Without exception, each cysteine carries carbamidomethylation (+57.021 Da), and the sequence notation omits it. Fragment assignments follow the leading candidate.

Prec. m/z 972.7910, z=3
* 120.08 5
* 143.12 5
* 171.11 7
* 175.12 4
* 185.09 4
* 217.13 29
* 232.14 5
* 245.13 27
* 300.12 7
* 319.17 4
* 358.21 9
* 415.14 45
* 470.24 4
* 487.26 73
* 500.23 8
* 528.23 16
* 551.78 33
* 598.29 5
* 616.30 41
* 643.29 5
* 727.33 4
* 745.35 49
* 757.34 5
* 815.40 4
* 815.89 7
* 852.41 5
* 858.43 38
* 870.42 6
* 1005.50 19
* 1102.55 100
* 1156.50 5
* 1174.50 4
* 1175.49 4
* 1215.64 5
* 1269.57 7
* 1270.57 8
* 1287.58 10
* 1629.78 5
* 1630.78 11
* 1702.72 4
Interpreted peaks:
175.12 y1
232.14 y2
319.17 y3
487.26 y5
616.30 y6
745.35 y7
858.43 y8
1005.50 y9
1102.55 y10
551.78 y10++
1215.64 y11
1629.78 y15
815.40 y15++
171.11 b2
643.29 b6
757.34 b8
870.42 b9
1174.50 b12
1287.58 b13
470.24 y5-NH3
598.29 y6-H2O
727.33 y7-H2O
852.41 b9-H2O
1156.50 b12-H2O
1269.57 b13-H2O
143.12 a2
185.09 internal PS
217.13 internal PF-CO
245.13 internal PF
300.12 internal PSD
358.21 internal LPF
415.14 internal PSDD
528.23 internal PSDDL
120.08 F immonium
815.89 y15++ isotope
1175.49 b12 isotope
1270.57 b13-H2O isotope
1630.78 y15 isotope
Candidates, best first:
  GLEDLDGGLGSCLPSDDLPFLEEPASGR, probability 99%
PTMs: only the fixed ones | Chemical formula: C124H194N32O47S | Share of listed intensity explained: 98% | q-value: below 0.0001 | Protein match: Junctional sarcoplasmic reticulum protein 1 (Jsrp1, Q3MI48) | Location: 5-32 | Taxon: Mus musculus

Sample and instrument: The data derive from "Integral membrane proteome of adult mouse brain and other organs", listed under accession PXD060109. The sample originates from Mus musculus. The sample: genotype: wild type; material: skeletal muscle; extract: integral membrane fraction (carbonate-extracted); time: adult. Cleavage enzyme: trypsin.